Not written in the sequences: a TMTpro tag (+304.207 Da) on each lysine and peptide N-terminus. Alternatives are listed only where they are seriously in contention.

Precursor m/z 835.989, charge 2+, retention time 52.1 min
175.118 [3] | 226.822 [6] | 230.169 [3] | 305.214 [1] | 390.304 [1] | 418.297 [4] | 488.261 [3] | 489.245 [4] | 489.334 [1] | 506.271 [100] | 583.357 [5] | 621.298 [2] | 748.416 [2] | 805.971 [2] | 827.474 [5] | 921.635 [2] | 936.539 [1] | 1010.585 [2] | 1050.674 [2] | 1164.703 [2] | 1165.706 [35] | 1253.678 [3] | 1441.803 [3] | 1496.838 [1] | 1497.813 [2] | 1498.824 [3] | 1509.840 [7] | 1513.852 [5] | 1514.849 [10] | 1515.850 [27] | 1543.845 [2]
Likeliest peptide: LAKEDPSFR [99%]
Chemical formula: C63[13C]14H125N15[15N]4O21
Explained intensity: 69%
Cleavages seen: 6 of 8
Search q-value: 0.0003
Order not fixed by the main ion series: P6-F8
Ion assignments:
175.118 y1
506.271 y4
621.298 y5
1253.678 y8
418.297 b1
489.334 b2
921.635 b3
1050.674 b4
1165.706 b5
583.357 b5(2+)
488.261 y4-H2O
489.245 y4-NH3
390.304 a1
827.474 prec-NH3(2+)
748.416 internal AKED
305.214 tag ion

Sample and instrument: The protease used was trypsin. Run on Orbitrap Fusion Lumos.